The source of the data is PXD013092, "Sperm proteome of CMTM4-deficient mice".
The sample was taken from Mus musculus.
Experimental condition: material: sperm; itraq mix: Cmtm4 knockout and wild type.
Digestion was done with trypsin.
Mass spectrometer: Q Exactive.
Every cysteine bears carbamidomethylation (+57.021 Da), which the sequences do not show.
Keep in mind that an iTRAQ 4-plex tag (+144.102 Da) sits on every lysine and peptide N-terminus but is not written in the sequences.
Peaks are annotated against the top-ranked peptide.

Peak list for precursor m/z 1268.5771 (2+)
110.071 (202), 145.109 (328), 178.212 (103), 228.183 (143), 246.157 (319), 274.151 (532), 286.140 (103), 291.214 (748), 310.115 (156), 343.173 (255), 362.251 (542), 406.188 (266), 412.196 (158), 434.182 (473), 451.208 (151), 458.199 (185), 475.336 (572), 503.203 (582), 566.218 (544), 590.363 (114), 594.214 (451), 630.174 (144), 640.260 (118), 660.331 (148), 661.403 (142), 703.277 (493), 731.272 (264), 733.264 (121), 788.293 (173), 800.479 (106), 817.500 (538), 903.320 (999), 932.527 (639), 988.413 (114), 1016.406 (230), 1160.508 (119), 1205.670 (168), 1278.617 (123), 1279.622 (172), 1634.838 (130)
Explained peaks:
110.071 Imm-H
145.109 intact tag
246.157 a1+
274.151 b1+
286.140 GDL internal
291.214 y1+
310.115 HGD internal
343.173 DRA internal
362.251 y2+
406.188 a2+
434.182 b2+
458.199 ADDR internal
475.336 y3+
566.218 a3+
590.363 y4+
594.214 b3+
661.403 y5+
703.277 a4+
731.272 b4+
788.293 b5+
800.479 y6-NH3+
817.500 y6+
903.320 b6+
932.527 y7+
988.413 a7+
1016.406 b7+
1278.617 y10+
1279.622 y10+ isotope
Interpretation: ECCHGDLLECADDRADLAK
Conf.: 99%
Mods: only the fixed ones
Monoisotopic mass: 2535.1396 Da
Bonds covered: 15 of 18
Order not fixed by the main ion series: L8-E9, C10-D12